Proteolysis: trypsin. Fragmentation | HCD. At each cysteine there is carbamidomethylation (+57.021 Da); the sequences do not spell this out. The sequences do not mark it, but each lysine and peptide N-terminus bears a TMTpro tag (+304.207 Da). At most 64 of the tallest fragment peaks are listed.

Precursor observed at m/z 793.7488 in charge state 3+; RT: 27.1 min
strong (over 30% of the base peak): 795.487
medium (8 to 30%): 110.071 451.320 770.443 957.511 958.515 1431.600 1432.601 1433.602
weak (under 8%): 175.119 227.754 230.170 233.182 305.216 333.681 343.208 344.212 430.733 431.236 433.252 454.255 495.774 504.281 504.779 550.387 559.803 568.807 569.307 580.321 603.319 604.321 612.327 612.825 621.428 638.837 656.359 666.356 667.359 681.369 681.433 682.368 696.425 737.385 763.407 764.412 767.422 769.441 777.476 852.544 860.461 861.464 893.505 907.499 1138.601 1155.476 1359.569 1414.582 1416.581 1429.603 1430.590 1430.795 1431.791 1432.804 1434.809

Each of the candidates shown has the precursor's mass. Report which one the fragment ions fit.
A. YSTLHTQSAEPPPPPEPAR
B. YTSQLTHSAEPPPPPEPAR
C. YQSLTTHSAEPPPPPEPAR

(A)
Count of matched b and y ions: 12 for A, 10 for B and 9 for C.

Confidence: 99%
Interpreted peaks:
y(1) 175.119
y(3) 343.208
y(5) 569.307
y(6) 666.356
y(6)^2+ 333.681
y(7) 763.407
y(8) 860.461
y(8)^2+ 430.733
y(9) 957.511
b(3) 656.359
b(4) 769.441
b(6)^2+ 504.281
Imm-H 110.071
intact tag 305.216